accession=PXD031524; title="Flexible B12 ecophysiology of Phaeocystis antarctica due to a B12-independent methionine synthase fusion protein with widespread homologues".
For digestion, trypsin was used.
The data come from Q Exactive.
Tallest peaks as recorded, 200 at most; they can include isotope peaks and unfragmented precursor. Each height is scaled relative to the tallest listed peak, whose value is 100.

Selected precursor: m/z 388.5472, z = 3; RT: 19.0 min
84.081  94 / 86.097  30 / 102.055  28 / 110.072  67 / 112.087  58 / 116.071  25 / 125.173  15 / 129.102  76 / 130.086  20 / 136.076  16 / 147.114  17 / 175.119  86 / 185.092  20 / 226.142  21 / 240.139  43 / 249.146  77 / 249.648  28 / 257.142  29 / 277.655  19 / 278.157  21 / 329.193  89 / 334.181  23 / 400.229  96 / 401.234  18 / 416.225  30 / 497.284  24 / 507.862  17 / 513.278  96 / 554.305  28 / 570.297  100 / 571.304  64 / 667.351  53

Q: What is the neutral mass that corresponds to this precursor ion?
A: First m/z − 1.00728, then × 3: 1162.620 Da.

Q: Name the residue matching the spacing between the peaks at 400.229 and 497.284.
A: The two peaks differ by 97.055; this matches proline (P), residue mass 97.053.

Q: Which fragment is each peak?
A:
175.119 → y1
329.193 → y3
416.225 → y4
513.278 → y5
257.142 → y5(2+)
570.297 → y6
667.351 → y7
334.181 → y7(2+)
400.229 → b3
497.284 → b4
249.146 → b4(2+)
240.139 → b4-H2O(2+)
185.092 → PS internal
84.081 → imm K-NH3
112.087 → imm R-NH3
249.648 → b4(2+) 13C
401.234 → b3 13C
571.304 → y6 13C

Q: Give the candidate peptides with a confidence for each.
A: RKDPPGPSPGR (very strong)